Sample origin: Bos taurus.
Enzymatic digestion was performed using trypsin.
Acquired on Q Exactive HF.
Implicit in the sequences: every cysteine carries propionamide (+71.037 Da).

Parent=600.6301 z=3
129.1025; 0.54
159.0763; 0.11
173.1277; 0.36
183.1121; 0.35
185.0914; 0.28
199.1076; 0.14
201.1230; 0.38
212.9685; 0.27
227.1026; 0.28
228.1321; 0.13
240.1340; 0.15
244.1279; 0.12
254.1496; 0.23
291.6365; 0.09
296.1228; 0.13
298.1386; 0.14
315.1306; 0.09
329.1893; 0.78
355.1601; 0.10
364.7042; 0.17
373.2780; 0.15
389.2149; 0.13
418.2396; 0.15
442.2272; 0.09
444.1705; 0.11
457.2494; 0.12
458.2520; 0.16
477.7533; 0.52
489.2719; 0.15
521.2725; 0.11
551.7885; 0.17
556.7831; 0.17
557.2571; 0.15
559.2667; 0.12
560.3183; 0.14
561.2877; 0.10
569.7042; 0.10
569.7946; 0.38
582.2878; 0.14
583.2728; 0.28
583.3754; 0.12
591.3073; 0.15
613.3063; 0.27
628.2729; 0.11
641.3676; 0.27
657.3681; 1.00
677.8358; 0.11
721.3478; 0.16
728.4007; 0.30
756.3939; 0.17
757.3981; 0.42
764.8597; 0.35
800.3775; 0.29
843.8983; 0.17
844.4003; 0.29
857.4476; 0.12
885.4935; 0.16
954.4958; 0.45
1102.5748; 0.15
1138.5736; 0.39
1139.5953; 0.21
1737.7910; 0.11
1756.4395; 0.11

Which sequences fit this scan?
LSASSESPSPEAPAADRK
P(correct): 99%

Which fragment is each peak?
129.10 is y_1-H2O+, 159.08 is int(SA), 173.13 is a_2+, 183.11 is b_2-H2O+, 185.09 is int(SP), 199.11 is int(PE-CO), 201.12 is b_2+, 227.10 is int(PE), 240.13 is int(APA), 254.15 is b_3-H2O+, 298.14 is int(PEA), 329.19 is y_6++, 355.16 is int(PAAD), 364.70 is y_7++, 418.24 is y_3+, 477.75 is y_9++, 489.27 is y_4+, 521.27 is y_10++, 557.26 is b_6-H2O+, 560.32 is y_5+, 561.29 is y_11-NH3++, 569.79 is y_11++, 613.31 is y_12++, 657.37 is y_6+, 677.84 is y_13++, 721.35 is y_14++, 728.40 is y_7+, 764.86 is y_15++, 800.38 is y_16++, 843.90 is y_17++, 844.40 is y_17++ isotope, 857.45 is y_8+, 954.50 is y_9+, 1138.57 is y_11+

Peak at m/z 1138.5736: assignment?
That's y_11+ at m/z 1138.5736, in other words the last 11 residues (PSPEAPAADRK), charge 1+.

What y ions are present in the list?
y3, y4, y5, y6, y7, y8, y9, y10, y11, y12, y13, y14, y15, y16 and y17.